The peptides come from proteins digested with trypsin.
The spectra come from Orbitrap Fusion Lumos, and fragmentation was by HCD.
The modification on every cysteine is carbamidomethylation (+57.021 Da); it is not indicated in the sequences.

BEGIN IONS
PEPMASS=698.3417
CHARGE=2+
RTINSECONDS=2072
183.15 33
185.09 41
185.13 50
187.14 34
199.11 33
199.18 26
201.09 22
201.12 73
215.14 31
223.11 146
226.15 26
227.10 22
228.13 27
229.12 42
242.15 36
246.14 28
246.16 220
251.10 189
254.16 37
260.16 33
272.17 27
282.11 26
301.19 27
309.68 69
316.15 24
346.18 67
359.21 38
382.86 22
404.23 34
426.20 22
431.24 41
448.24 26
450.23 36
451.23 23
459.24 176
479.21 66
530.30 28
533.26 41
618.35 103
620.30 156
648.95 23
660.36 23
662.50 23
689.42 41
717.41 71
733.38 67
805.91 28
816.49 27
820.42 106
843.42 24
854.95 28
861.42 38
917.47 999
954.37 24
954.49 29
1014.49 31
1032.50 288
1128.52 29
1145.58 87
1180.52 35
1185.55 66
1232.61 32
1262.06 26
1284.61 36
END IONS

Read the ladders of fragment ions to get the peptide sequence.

Given a precursor m/z of 698.3417 and a charge of 2+, the neutral mass equals 1394.669 Da.

Take water plus a proton (19.018) as the start and read the y series from the C-terminus:
y(n) 404.23: +385.21 = residues not identified by this step
y(n) 533.26: +129.03 = E
y(n) 620.30: +87.04 = S
y(n) 733.38: +113.08 = L/I
y(n) 820.42: +87.04 = S
y(n) 917.47: +97.05 = P
y(n) 1032.50: +115.03 = D
y(n) 1145.58: +113.08 = L/I
y(n) 1232.61: +87.03 = S
Step from the final y ion to the whole peptide (MH+): 163.07 = Y

b series (read from the N-terminus; start 1.007, a proton):
b2 251.10: +250.09 = a gap (could be S + Y, in either order)
b4 479.21: +228.11 = a gap (could be D + L/I, or E + V, or M + P, in either order)

That gives YSLDPSLSE[385.21 Da]; these steps do not settle the rest. Each L may be isoleucine.

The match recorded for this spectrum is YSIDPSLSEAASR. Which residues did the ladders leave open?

385.21 Da is AASR, whose residues add up to 385.207.
Peptide mass: 1394.668 Da (calculated).

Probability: 0.99
Peak labels:
404.23 y4
533.26 y5
620.30 y6
733.38 y7
820.42 y8
917.47 y9
459.24 y9(2+)
1032.50 y10
1145.58 y11
1232.61 y12
251.10 b2
479.21 b4
450.23 y9-H2O(2+)
1014.49 y10-H2O
346.18 b3-H2O
223.11 a2
185.09 internal PS
201.09 internal EA
201.12 internal SI
229.12 internal ID
316.15 internal SID